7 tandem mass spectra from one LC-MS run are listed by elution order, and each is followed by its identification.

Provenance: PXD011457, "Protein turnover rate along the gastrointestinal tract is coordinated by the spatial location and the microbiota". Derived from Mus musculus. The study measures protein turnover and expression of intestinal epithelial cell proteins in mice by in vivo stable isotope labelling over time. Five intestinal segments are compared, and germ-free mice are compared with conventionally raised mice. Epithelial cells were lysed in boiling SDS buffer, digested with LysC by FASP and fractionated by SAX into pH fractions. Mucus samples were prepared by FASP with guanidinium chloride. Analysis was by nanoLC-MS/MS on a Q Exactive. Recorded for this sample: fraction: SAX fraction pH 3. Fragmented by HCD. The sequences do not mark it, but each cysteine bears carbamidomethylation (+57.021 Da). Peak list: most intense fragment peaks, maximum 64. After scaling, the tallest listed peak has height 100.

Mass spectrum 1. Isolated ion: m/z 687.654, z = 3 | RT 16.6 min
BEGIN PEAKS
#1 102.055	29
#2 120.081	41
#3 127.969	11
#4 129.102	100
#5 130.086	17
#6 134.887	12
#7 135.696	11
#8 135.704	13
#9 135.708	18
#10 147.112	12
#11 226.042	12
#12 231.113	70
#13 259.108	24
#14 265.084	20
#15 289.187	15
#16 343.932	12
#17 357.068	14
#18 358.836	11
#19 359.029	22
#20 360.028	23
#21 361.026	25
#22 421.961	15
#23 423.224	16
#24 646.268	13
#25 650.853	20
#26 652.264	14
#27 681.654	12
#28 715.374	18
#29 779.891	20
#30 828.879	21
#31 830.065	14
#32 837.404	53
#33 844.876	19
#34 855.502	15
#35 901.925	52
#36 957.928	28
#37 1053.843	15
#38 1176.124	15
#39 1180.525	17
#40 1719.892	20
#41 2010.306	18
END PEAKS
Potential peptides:
#1 (pyro)-QFEDEEGEERTRAKPEK, probability 0.90
Elemental formula: C86H133N25O34 | From protein: Apoptotic chromatin condensation inducer in the nucleus (Acin1, Q9JIX8)
Fragment annotation:
ion	m/z
y1	147.112
y11²⁺	650.853
y12²⁺	715.374
y13²⁺	779.891
y14²⁺	837.404
y15²⁺	901.925
b2	259.108
b14²⁺	844.876
b16²⁺	957.928
y1-H2O	129.102
y1-NH3	130.086
a2	231.113
precursor-H2O³⁺	681.654
imm. E	102.055
imm. F	120.081

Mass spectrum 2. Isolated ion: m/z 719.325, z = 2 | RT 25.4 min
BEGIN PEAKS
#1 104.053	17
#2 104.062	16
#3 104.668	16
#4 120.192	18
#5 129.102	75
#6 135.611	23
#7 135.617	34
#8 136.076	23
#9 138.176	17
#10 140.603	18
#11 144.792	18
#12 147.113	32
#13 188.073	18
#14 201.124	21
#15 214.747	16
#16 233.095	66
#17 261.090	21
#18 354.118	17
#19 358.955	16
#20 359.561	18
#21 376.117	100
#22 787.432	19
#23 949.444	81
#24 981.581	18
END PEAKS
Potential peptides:
#1 MEDIVNTEETEK, probability 0.90
Elemental formula: C58H96N14O26S | From protein: Centromere protein P (Cenpp, Q9CZ92)
Fragment annotation:
ion	m/z
y1	147.113
y8	949.444
b2	261.090
b3	376.117
y1-H2O	129.102
a2	233.095
imm. M	104.053

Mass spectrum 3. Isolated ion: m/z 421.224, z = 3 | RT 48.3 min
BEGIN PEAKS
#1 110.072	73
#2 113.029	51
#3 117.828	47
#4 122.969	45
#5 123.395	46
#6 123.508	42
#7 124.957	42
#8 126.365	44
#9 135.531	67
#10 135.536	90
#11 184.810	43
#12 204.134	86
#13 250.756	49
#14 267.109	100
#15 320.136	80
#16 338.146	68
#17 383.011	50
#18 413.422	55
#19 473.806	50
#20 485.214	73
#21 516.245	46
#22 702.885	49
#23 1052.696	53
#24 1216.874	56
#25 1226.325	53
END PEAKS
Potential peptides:
#1 HEAFLPYSLGK, probability 0.90
Elemental formula: C60H88N14O16 | From protein: Cytochrome P450 2S1 (Cyp2s1, Q9DBX6)
Fragment annotation:
ion	m/z
y2	204.134
b2	267.109
b3	338.146
b4	485.214
b3-H2O	320.136
imm. H	110.072

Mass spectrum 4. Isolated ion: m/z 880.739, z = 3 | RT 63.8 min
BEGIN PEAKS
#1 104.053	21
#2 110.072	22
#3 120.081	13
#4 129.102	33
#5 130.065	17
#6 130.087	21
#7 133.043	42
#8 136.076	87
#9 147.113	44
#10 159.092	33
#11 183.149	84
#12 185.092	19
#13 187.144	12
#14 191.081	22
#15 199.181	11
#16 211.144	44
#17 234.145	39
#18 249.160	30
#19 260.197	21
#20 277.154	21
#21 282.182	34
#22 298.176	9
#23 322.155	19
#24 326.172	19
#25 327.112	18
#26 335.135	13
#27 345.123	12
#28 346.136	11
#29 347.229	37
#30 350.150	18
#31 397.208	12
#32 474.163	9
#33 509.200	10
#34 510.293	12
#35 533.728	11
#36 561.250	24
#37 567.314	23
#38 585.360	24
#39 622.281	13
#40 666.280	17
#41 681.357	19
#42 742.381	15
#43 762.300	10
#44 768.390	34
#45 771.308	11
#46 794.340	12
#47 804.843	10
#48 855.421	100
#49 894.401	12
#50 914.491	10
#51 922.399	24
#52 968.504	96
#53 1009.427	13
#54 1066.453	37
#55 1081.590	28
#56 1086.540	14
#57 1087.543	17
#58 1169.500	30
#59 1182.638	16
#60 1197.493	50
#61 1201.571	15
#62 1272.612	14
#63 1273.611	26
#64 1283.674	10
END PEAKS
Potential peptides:
#1 YWCRQGASGMCTTLISSNGYLSK, probability 0.99
Elemental formula: C112H174N32O36S3 | From protein: Polymeric immunoglobulin receptor (Pigr, O70570)
Fragment annotation:
ion	m/z
y1	147.113
y2	234.145
y3	347.229
y4	510.293
y5	567.314
y6	681.357
y7	768.390
y8	855.421
y9	968.504
y10	1081.590
y11	1182.638
y12	1283.674
b2	350.150
b4	666.280
b5	794.340
b7	922.399
b8	1009.427
b9	1066.453
b9²⁺	533.728
b10	1197.493
y1-H2O	129.102
y1-NH3	130.087
b13-H2O²⁺	771.308
a2	322.155
a7	894.401
a10	1169.500
internal YL-CO	249.160
internal YL	277.154
internal NGY	335.135
internal SSNG	346.136
imm. M	104.053
imm. C(cam)	133.043
imm. Y	136.076
imm. W	159.092

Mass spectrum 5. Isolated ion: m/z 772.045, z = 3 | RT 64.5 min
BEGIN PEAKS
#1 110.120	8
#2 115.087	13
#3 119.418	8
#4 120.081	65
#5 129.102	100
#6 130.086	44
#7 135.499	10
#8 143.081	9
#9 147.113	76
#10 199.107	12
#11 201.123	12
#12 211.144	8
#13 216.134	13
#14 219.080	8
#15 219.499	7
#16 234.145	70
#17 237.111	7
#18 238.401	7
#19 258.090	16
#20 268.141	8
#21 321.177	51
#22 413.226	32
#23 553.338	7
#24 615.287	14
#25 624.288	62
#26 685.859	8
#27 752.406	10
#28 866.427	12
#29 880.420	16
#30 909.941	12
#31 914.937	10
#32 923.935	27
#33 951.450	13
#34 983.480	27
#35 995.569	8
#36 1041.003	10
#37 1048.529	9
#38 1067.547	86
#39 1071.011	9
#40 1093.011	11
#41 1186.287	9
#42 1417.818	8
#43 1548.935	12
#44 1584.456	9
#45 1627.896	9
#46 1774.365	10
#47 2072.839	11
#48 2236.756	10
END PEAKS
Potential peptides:
#1 GAAGRPLELSDFRMEESFSSK, probability 0.90
Elemental formula: C99H156N28O34S | From protein: Lamina-associated polypeptide 2, isoforms beta/delta/epsilon/gamma (Tmpo, Q61029)
Fragment annotation:
ion	m/z
y1	147.113
y2	234.145
y3	321.177
y10²⁺	624.288
y16²⁺	951.450
b5	413.226
b8	752.406
b11	1067.547
b13²⁺	685.859
b16²⁺	880.420
b17²⁺	923.935
b19²⁺	1041.003
y1-H2O	129.102
y1-NH3	130.086
y2-H2O	216.134
y10-H2O²⁺	615.287
b17-H2O²⁺	914.937
internal AA-CO	115.087
internal AA	143.081
internal LS	201.123
internal PL	211.144
imm. F	120.081

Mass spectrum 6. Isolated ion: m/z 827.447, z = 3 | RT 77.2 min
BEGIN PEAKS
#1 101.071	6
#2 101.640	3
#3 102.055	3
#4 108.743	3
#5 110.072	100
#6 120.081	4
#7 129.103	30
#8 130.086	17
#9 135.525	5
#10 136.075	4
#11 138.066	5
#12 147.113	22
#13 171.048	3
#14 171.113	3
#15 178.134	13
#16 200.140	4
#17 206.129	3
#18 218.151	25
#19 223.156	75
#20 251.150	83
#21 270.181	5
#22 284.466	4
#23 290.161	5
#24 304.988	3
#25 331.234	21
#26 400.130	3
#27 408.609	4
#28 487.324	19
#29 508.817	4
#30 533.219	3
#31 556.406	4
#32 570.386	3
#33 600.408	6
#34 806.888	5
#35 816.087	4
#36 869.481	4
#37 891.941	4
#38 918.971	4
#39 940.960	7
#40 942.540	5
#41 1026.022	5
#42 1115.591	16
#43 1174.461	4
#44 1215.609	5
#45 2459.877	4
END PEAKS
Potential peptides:
#1 HLSSGDLLRQNMLQGTEIGVLAK, probability 0.90
Elemental formula: C106H182N32O34S | From protein: GTP:AMP phosphotransferase AK3, mitochondrial (Ak3, Q9WTP7)
Fragment annotation:
ion	m/z
y1	147.113
y2	218.151
y3	331.234
y5	487.324
y6	600.408
y17²⁺	942.540
y21²⁺	1115.591
b2	251.150
b17²⁺	940.960
b19²⁺	1026.022
y1-H2O	129.103
y1-NH3	130.086
y2-H2O	200.140
a2	223.156
internal IG	171.113
internal IGV	270.181
imm. Q	101.071
imm. E	102.055
imm. H	110.072

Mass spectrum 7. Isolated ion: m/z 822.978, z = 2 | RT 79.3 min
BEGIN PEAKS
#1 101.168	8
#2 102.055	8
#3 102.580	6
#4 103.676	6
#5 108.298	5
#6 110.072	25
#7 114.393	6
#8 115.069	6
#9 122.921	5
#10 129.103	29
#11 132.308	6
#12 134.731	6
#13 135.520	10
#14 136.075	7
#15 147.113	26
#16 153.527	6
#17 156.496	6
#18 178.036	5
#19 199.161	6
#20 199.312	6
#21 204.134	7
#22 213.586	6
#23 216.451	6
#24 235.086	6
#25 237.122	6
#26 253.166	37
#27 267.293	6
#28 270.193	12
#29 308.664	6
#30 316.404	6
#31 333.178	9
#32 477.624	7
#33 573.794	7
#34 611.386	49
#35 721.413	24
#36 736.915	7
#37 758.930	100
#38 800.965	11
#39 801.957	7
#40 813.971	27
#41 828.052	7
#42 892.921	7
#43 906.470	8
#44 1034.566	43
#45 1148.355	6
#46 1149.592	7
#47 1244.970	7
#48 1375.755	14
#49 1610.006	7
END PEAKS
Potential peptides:
#1 LRLIDTLRMVTEGK, probability 0.90
Elemental formula: C71H129N21O21S | From protein: 26S proteasome non-ATPase regulatory subunit 12 (Psmd12, Q9D8W5)
Fragment annotation:
ion	m/z
y1	147.113
y2	204.134
y3	333.178
y9	1034.566
y10	1149.592
y12	1375.755
b2	270.193
b5	611.386
b12²⁺	721.413
y1-H2O	129.103
b2-NH3	253.166
precursor-H2O²⁺	813.971
imm. E	102.055